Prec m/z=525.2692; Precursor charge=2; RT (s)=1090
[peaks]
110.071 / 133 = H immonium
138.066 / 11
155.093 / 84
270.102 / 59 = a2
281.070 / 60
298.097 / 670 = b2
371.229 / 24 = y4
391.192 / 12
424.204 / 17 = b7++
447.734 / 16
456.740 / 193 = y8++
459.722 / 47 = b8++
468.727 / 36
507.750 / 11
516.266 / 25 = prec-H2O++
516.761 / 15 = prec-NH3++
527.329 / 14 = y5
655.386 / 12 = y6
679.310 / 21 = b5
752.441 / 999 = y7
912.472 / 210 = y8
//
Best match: HC(cam)PQRPAAL
Confidence: firm, 99%
Modifications: carbamidomethylation on C2 | Calculated monoisotopic mass: 1048.5236 Da | Mass error: +0.2 ppm | Explained intensity: 91% | Backbone bonds with an ion: 7 of 8 | Neutral mass: 1048.524 Da | Order not fixed by the main ion series: P6-A7

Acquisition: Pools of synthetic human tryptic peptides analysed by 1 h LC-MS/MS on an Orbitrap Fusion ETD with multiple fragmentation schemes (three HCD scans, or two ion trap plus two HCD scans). Conditions of this sample: run type: standard. Fragmentation | HCD. Source: synthetic peptides.